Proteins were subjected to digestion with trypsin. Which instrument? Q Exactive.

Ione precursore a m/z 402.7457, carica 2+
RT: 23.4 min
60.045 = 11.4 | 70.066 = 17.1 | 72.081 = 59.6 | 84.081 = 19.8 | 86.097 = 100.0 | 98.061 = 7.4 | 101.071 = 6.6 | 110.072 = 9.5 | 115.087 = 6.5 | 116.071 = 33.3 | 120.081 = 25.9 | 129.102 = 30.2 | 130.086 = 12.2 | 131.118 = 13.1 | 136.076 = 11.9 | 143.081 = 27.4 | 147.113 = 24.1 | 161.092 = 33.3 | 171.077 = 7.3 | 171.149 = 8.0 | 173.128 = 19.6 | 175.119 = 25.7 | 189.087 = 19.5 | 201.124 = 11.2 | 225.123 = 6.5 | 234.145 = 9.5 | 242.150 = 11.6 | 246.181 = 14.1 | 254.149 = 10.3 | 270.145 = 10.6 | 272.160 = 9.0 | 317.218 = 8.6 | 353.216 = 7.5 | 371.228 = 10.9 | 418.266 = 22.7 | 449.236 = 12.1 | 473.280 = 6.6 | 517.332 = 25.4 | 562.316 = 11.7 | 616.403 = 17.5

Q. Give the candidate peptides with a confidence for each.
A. STVVTAVK
Reliability: 0.99
Lower-ranked matches: nothing close

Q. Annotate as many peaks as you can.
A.
72.081,imm(V)
161.092,a2
129.102,y1-H2O
517.332,y5
147.113,y1
418.266,y4
84.081,imm(K-NH3)
189.087,b2
616.403,y6
246.181,y2
130.086,y1-NH3
60.045,a1
201.124,y4-NH3++
371.228,int. VVTA
270.145,b3-H2O
254.149,int. VTA-H2O
272.160,int. VTA
317.218,y3
171.077,b2-H2O

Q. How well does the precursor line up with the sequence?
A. Expected m/z 402.7449; deviation +2.0 ppm.

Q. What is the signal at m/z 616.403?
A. m/z 616.403 is y6: the last 6 residues (VVTAVK), charge 1+.